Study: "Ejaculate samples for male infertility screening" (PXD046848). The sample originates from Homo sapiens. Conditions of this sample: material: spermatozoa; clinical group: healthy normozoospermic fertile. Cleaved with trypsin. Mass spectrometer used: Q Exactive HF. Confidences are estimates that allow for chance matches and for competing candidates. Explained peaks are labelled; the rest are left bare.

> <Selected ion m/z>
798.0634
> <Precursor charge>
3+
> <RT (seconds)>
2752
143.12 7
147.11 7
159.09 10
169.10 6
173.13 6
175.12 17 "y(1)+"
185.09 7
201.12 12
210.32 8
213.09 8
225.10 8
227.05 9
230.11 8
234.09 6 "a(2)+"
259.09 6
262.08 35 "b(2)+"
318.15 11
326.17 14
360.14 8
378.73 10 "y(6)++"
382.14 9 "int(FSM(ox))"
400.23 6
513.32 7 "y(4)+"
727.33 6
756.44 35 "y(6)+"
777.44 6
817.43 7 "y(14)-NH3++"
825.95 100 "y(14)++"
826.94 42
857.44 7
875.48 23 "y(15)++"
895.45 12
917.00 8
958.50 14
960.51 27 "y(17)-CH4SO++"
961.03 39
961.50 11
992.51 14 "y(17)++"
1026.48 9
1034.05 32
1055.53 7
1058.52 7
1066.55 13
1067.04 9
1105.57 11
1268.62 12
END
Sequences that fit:
#1 TC(cam)FSM(ox)VPALQQELDSRPQLR (prob. 90%)
Chemical formula: C101H166N30O33S2
Theoretical neutral mass: 2391.1675 Da
Bonds covered: 7 of 19
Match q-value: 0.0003
Residues the ladder does not order: T1-C2, S4-M5, P7-D14, S15-R16, P17-L19